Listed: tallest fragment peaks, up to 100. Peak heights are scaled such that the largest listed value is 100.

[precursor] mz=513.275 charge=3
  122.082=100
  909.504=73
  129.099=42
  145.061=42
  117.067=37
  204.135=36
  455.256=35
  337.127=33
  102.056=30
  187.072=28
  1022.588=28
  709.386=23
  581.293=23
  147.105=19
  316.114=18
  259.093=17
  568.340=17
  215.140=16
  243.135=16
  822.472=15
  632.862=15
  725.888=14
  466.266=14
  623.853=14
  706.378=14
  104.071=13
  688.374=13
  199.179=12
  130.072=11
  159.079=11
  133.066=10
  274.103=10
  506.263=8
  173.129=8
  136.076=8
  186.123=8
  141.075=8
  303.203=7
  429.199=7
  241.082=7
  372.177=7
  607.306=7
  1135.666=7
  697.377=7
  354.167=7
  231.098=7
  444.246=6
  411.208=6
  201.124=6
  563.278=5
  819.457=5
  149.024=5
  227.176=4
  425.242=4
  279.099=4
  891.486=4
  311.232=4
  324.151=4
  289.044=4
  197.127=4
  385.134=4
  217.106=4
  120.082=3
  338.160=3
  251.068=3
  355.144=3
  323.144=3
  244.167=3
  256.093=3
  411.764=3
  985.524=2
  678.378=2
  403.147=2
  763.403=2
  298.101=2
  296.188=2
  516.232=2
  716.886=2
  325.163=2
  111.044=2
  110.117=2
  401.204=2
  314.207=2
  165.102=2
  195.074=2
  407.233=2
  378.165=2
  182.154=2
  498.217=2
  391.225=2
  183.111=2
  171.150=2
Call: SGEELISLKDYVGK (99%)
PTMs: none
Monoisotopic mass: 1536.8035 Da
Cleavages seen: 12 of 13
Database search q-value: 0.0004
Marked peaks:
  102.056 immonium E
  117.067 a2
  136.076 immonium Y
  145.061 b2
  173.129 int. IS-CO
  183.111 int. IS-H2O
  186.123 y2-H2O
  187.072 int. GE
  199.179 int. LI-CO
  201.124 int. IS
  204.135 y2
  215.140 int. EL-CO
  227.176 int. LI
  231.098 int. EE-CO
  241.082 int. EE-H2O
  243.135 int. EL
  256.093 b3-H2O
  259.093 int. EE
  274.103 b3
  279.099 int. DY
  298.101 int. GEE-H2O
  303.203 y3
  314.207 int. LIS
  316.114 int. GEE
  354.167 int. EEL-H2O
  372.177 int. EEL
  378.165 int. DYV
  385.134 b4-H2O
  403.147 b4
  429.199 int. GEEL
  444.246 int. SLKD
  455.256 y8²⁺
  466.266 y4
  498.217 b5-H2O
  506.263 int. KDYV
  516.232 b5
  563.278 y5-H2O
  568.340 y10²⁺
  581.293 y5
  623.853 y11-H2O²⁺
  632.862 y11²⁺
  688.374 y12-H2O²⁺
  697.377 y12²⁺
  709.386 y6
  716.886 y13-H2O²⁺
  725.888 y13²⁺
  822.472 y7
  891.486 y8-H2O
  909.504 y8
  1022.588 y9
  1135.666 y10

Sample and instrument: The origin of the sample is Paramecium tetraurelia. Digested with trypsin. MS instrument: Q Exactive.